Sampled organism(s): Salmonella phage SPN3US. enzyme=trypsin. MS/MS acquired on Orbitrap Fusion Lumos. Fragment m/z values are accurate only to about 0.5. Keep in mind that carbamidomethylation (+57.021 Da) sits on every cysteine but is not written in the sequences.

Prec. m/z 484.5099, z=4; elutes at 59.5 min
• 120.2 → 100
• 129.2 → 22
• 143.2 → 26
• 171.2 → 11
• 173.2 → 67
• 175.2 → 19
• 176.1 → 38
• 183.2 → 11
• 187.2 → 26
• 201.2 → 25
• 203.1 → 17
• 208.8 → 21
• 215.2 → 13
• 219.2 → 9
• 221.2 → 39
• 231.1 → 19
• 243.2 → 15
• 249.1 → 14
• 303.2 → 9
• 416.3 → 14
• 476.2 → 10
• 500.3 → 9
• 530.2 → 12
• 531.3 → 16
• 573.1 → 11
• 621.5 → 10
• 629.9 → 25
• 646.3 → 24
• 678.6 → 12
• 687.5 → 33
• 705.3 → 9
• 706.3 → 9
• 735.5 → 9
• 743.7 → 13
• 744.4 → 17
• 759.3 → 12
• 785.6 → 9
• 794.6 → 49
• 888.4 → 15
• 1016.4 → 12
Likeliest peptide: FTVTLDNKQEIDDLKR - 0.99
Modifications: none; Molecular formula: C84H139N23O29; Calculated mass: 1934.0109 Da; Backbone bonds with an ion: 14 of 15; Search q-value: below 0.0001; From protein: SH3 fold domain-containing protein (SPN3US_0017, G5DEB0); Organism: Salmonella phage; Neutral mass: 1934.010 Da; Residues the ladder does not order: F1-T2
Annotated peaks:
m/z 175.2: y1
m/z 303.2: y2
m/z 416.3: y3
m/z 208.8: y3(2+)
m/z 531.3: y4
m/z 646.3: y5
m/z 759.3: y6
m/z 888.4: y7
m/z 1016.4: y8
m/z 573.1: y9(2+)
m/z 629.9: y10(2+)
m/z 687.5: y11(2+)
m/z 744.4: y12(2+)
m/z 794.6: y13(2+)
m/z 530.2: y13(3+)
m/z 249.1: b2
m/z 785.6: y13-18(2+)
m/z 231.1: b2-18
m/z 221.2: a2
m/z 120.2: immonium F